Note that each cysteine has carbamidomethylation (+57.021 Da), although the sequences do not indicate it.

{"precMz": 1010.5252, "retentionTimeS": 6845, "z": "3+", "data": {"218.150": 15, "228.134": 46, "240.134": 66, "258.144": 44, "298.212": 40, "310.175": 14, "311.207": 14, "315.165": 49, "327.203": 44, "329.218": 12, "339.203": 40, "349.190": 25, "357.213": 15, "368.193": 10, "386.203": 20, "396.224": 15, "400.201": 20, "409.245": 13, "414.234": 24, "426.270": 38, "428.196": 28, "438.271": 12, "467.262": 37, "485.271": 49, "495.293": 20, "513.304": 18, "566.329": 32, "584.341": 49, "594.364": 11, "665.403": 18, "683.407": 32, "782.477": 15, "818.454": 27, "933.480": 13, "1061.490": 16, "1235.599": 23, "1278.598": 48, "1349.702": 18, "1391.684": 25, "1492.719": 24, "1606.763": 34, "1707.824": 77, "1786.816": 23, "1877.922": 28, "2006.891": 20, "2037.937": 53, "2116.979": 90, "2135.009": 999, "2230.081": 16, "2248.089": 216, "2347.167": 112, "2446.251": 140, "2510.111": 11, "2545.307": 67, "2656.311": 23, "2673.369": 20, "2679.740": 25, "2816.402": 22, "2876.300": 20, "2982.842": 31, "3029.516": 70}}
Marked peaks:
mz,ion
218.15,y2+ +AK
349.19,y3+ +M
818.45,y7+
933.48,y8+ +D
1278.60,y11+ +SEE
1391.68,y12+ +L
1492.72,y13+ +T
1606.76,y14+ +N
1707.82,y15+ +T
1877.92,y17+ +GI
2037.94,y18+ +C
2135.01,y19+ +P
2248.09,y20+ +I
2347.17,y21+ +V
2446.25,y22+ +V
2545.31,y23+ +V
2673.37,y24+ +Q
258.14,b3+ +VAS
357.21,b4+ +V
485.27,b5+ +Q
584.34,b6+ +V
683.41,b7+ +V
782.48,b8+ +V
2116.98,y19-H2O+
2230.08,y20-H2O+
2656.31,y24-NH3+
240.13,b3-H2O+
339.20,b4-H2O+
467.26,b5-H2O+
566.33,b6-H2O+
665.40,b7-H2O+
329.22,a4+
228.13,internal VQ
298.21,internal VVV
315.17,internal SVQ
327.20,internal VQV
386.20,internal ASVQ
414.23,internal SVQV
426.27,internal VQVV
428.20,internal IPCG
Sequences that fit:
* VASVQVVVIPCGITNTLSEEDREALMAK - almost certain
Modified residues: only the fixed ones | Mass error: -1.2 ppm | Explained intensity: 87% | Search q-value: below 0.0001 | Residues the ladder does not order: V1-S3, G12-I13, S18-E20, R22-L25, A27-K28

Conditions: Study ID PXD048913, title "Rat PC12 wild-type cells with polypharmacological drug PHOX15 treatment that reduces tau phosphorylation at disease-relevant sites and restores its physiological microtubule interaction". The origin of the sample is Rattus norvegicus. Enzyme used for proteolysis: trypsin. The instrument used was Q Exactive.